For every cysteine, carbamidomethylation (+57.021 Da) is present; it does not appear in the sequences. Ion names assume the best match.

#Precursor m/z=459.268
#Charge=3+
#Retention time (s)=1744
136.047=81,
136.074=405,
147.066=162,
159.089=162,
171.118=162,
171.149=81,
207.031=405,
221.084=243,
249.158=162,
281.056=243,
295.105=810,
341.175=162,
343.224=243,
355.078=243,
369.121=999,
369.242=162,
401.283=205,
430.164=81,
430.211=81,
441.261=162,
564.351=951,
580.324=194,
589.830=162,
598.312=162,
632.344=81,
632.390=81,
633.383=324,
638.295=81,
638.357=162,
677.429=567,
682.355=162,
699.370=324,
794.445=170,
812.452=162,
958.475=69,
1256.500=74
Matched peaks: y3 (401.283), y4 (564.351), y5 (677.429), b6 (598.312), b7 (699.370), b8 (812.452), b8-H2O (794.445), b9-NH3 (958.475), immonium Y (136.074)
Likeliest peptide: SPIVNSTLYLLR - 90%
Calculated mass: 1374.7871 Da; Matched intensity: 34%; Measured neutral mass: 1374.782 Da; Order not fixed by the main ion series: S1-S6, L10-R12

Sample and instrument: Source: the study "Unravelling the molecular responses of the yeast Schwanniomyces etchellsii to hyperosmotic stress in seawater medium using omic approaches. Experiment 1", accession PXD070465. Cleavage enzyme: trypsin. Source instrument: TripleTOF 6600+.